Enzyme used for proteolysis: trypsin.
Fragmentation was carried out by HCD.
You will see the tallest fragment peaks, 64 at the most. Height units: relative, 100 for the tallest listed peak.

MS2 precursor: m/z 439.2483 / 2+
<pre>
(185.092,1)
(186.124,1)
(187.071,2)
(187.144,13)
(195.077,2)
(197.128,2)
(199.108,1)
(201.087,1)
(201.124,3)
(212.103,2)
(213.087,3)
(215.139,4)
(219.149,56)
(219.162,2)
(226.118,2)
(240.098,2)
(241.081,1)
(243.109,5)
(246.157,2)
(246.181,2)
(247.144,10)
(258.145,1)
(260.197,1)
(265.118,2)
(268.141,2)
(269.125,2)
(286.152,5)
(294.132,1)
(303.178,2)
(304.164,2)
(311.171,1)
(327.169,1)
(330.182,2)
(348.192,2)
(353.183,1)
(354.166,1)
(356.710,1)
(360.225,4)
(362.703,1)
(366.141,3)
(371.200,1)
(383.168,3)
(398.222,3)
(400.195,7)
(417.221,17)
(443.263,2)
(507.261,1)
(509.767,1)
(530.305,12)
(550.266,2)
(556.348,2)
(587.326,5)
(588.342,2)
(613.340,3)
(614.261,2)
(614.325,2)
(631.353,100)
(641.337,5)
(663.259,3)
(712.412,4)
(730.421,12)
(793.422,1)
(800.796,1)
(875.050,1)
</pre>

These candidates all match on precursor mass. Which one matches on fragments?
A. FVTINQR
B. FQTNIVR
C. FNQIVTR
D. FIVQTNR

A.

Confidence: 99%
Identified fragments:
- y2, 303.18
- y3, 417.22
- y4, 530.31
- y5, 631.35
- y6, 730.42
- b2, 247.14
- b3, 348.19
- y2-NH3, 286.15
- y3-NH3, 400.20
- y5-H2O, 613.34
- y5-NH3, 614.33
- y6-H2O, 712.41
- y6-H2O^2, 356.71
- b3-H2O, 330.18
- b4-H2O, 443.26
- a2, 219.15
- internal TI-CO, 187.14
- internal TI-H2O, 197.13
- internal VT, 201.12
- internal TI, 215.14
- internal NQ, 243.11